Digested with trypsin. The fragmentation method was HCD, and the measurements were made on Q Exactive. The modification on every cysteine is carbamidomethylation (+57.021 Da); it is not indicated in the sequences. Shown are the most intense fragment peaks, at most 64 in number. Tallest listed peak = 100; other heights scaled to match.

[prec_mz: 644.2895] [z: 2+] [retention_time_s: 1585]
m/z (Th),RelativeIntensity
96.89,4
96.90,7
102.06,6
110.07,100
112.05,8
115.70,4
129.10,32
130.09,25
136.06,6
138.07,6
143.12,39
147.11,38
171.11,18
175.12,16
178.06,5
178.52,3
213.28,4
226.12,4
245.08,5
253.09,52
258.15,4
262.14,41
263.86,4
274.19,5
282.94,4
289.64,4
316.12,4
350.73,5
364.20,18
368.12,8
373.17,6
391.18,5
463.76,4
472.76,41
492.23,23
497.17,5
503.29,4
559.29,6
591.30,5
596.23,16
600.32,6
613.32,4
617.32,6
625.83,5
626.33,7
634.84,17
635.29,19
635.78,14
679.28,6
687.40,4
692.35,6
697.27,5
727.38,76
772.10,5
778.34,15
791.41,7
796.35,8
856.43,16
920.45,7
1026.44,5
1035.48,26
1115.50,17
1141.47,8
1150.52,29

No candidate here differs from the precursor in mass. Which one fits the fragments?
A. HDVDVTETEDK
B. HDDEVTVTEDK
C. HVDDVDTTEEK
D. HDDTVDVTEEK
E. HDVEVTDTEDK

B, namely HDDEVTVTEDK.

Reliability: high, 99%
Annotated peaks:
imm E	102.06
imm H	110.07
y1-H2O	129.10
y1-NH3	130.09
y1	147.11
internal-DE	245.08
b2	253.09
y2	262.14
b3	368.12
y3-H2O	373.17
y3	391.18
y4	492.23
b4	497.17
y5	591.30
b5	596.23
p-H2O(2+)	635.29
p-NH3(2+)	635.78
b6-H2O	679.28
y6	692.35
b6	697.27
b7-H2O	778.34
y7	791.41
b7	796.35
y8	920.45
b9	1026.44
y9	1035.48
b10	1141.47
y10	1150.52